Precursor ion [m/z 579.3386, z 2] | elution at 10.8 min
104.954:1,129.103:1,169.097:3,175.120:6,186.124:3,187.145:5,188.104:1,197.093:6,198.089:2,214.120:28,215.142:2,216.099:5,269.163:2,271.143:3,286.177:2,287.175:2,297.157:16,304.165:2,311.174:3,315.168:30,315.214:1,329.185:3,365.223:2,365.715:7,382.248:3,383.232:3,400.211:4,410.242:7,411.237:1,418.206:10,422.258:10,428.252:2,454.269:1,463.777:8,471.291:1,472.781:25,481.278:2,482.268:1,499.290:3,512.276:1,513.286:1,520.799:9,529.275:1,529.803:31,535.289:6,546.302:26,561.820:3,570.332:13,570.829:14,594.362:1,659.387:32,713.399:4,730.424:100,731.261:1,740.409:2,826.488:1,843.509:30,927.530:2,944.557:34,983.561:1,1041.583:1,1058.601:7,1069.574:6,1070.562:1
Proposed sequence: VNTIAIKNER
Conf.: confident
Theoretical neutral mass: 1156.6564 Da
Precursor error: +5.4 ppm
Bonds covered: 9 of 9
Protein match: Sulfite reductase, dissimilatory-type subunit beta (dsvB, P45575)
Location: 248-257
Precursor neutral mass: 1156.663 Da
Residues the ladder does not order: none
Interpreted peaks:
104.954:1 unknown,129.103:1 unknown,169.097:3 unknown,175.120:6 y(1),186.124:3 a(2),187.145:5 internal TI-CO,188.104:1 internal NT-CO,197.093:6 b(2)-NH3,198.089:2 internal NT-H2O,214.120:28 b(2),215.142:2 internal TI,216.099:5 internal NT,269.163:2 unknown,271.143:3 unknown,286.177:2 internal TIA,287.175:2 a(3),297.157:16 b(3)-H2O,304.165:2 y(2),311.174:3 internal NTI-H2O,315.168:30 b(3),315.214:1 unknown,329.185:3 internal NTI,365.223:2 unknown,365.715:7 y(6)++,382.248:3 unknown,383.232:3 unknown,400.211:4 unknown,410.242:7 b(4)-H2O,411.237:1 unknown,418.206:10 y(3),422.258:10 y(7)++,428.252:2 b(4),454.269:1 unknown,463.777:8 y(8)-H2O++,471.291:1 a(5),472.781:25 y(8)++,481.278:2 b(5)-H2O,482.268:1 b(5)-NH3,499.290:3 b(5),512.276:1 unknown,513.286:1 unknown,520.799:9 y(9)-H2O++,529.275:1 y(4)-NH3,529.803:31 y(9)++,535.289:6 unknown,546.302:26 y(4),561.820:3 unknown,570.332:13 parent-H2O++,570.829:14 parent-NH3++,594.362:1 b(6)-H2O,659.387:32 y(5),713.399:4 y(6)-NH3,730.424:100 y(6),731.261:1 unknown,740.409:2 unknown,826.488:1 y(7)-NH3,843.509:30 y(7),927.530:2 y(8)-NH3,944.557:34 y(8),983.561:1 b(9),1041.583:1 y(9)-NH3,1058.601:7 y(9),1069.574:6 unknown,1070.562:1 unknown

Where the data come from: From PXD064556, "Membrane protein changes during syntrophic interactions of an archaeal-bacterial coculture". The study's record names Nitratidesulfovibrio vulgaris str. Hildenborough and Methanococcus maripaludis S2. Digested with trypsin. The mass spectrometer used was Orbitrap Exploris 480, with HCD as the fragmentation method.